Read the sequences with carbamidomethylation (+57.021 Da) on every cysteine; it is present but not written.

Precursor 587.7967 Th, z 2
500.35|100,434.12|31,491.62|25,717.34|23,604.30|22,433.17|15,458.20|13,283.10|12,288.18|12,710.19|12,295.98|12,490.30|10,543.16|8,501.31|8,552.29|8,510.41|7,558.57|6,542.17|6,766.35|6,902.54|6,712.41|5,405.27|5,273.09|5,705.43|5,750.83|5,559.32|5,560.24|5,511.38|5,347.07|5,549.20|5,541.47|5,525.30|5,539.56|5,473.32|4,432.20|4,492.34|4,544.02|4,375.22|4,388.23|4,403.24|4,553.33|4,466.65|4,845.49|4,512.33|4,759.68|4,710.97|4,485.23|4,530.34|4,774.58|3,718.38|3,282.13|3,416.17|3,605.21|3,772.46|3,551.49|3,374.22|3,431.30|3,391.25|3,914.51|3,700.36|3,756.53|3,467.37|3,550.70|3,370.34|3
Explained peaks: b2 = 273.09 | y2 = 288.18 | y3 = 403.24 | b4 = 458.20 | y4 = 490.30 | y9^2 = 500.35 | y5 = 604.30 | y5 M+1 = 605.21 | y6-NH3 = 700.36 | y6 = 717.34 | y6 M+1 = 718.38 | b7 = 772.46 | y7 = 845.49 | y8 = 902.54
Proposed peptides:
  (fo)-FPGQLNSDLR (confidence 0.90)
PTMs: formylation on the N-terminus; Chemical formula: C51H79N15O17; Monoisotopic mass: 1173.5778 Da; Error: +0.9 ppm; Share of listed intensity explained: 41%; Backbone bonds with an ion: 8 of 9; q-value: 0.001; Residues whose order the peaks leave open: L9-R10

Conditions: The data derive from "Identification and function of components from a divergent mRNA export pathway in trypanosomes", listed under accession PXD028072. The sample originates from Trypanosoma cruzi Dm28c. Experimental condition: strain: Dm28c; treatment: pull-down bait TceIF4AIII. For digestion, trypsin was used. Recorded on LTQ Orbitrap XL ETD. The fragment scans are low resolution (about ±0.5 m/z).